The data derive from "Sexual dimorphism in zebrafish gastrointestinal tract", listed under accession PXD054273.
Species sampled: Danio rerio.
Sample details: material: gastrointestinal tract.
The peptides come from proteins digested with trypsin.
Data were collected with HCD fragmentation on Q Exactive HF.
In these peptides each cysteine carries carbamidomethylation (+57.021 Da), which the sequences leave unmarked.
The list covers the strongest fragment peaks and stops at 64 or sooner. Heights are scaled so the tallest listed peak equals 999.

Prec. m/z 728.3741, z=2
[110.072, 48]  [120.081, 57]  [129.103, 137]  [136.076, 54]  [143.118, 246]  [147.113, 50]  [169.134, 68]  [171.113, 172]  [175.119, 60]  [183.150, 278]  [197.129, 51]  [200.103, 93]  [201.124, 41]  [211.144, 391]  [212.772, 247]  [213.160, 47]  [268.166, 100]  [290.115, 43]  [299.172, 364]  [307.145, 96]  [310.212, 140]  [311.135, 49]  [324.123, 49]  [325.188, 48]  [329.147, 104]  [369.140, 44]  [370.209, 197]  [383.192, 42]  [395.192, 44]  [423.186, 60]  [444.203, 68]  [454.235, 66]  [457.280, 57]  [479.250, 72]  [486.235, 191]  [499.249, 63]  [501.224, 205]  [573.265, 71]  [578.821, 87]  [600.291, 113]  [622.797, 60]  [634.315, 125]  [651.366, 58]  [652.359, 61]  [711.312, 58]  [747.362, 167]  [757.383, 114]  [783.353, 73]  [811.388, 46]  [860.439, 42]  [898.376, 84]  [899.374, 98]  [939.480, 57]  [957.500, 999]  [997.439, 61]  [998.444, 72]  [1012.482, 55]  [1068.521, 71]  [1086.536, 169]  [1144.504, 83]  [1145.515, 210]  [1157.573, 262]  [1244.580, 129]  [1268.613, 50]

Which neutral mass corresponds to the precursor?
Mass (neutral) 1454.734 Da, computed as (m/z − 1.00728) × 2.

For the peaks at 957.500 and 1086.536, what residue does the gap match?
A difference of 129.036 is observed; it matches glutamate (E), residue mass 129.043.

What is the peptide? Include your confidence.
GIQAEPLFVGHCK, probability 99%

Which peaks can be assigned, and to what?
y8: 957.500
PL internal: 211.144
b3: 299.172
PL-CO internal: 183.150
y10: 1157.573
a2: 143.118
y4: 501.224
b4: 370.209
b2: 171.113
y9: 1086.536
y6: 747.362
y1-H2O: 129.103
y11-H2O++: 634.315
y5: 600.291
QAE internal: 329.147
y2: 307.145
QA internal: 200.103
y8++: 479.250
y9-H2O: 1068.521
y3: 444.203
b5: 499.249
PLFVGH internal: 651.366
PLFV internal: 457.280
Imm-F: 120.081
y11-NH3: 1268.613
y1: 147.113
QAE-H2O internal: 311.135
Imm-H: 110.072
y2-NH3: 290.115
y7: 860.439

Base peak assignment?
m/z 957.500 is due to y8, that is, the last 8 residues (PLFVGHCK), charge 1+.

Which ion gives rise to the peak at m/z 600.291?
m/z: 600.291 | Ion: y5 | Description: the last 5 residues (VGHCK), charge 1+

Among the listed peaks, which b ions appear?
b2, b3, b4 and b5.

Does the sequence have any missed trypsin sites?
Zero missed sites.